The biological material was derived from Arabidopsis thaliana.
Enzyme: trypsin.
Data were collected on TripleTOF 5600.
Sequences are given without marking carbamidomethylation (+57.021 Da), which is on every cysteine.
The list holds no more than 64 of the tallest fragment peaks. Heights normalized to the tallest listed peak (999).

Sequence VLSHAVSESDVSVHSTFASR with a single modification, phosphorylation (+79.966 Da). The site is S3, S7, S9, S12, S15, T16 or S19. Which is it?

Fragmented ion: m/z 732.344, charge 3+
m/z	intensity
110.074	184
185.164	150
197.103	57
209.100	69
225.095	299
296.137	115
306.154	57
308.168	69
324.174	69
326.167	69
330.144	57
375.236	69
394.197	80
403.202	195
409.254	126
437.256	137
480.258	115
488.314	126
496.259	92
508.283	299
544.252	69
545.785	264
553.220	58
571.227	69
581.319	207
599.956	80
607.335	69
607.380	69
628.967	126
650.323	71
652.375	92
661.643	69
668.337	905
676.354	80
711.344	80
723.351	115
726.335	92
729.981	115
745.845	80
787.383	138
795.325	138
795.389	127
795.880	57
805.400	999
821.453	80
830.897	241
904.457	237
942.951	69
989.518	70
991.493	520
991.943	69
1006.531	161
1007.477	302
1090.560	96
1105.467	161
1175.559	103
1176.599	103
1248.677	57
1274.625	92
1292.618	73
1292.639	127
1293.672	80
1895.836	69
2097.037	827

S7 accounts for y13++ at 711.344 and y12 at 1292.618, which S9 cannot do. The assignment to S7 agrees with b4 at 437.256, b5 at 508.283 and y17 at 1895.836, while the assignment to S3 does not. Agreement with y10++ at 545.785, y9 at 991.493 and b10 at 1105.467 is found for S7 but not for S12. The modification resides on S7; written in full, VLSHAVS(+79.97)ESDVSVHSTFASR.

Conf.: 0.95
Ions assigned: 805.400 (y7), 668.337 (y6), 991.493 (y9), 1007.477 (b10-H3PO4), 508.283 (b5), 545.785 (y10++), 830.897 (y16-H3PO4++), 904.457 (y8), 403.202 (y7++), 110.074 (Imm-H), 1105.467 (b10), 185.164 (a2), 787.383 (y7-H2O), 437.256 (b4), 795.389 (y15-H3PO4++), 1292.639 (b13-H3PO4), 409.254 (a4), 296.137 (internal-SHA), 480.258 (y4), 1090.560 (y10), 496.259 (y9++), 726.335 (p-H2O+++), 1274.625 (y12-H2O), 394.197 (y7-H2O++), 711.344 (y13++), 745.845 (y14-H3PO4++), 1292.618 (y12), 650.323 (y6-H2O), 1895.836 (y17), 942.951 (y18-H3PO4++), 991.943 (y18++)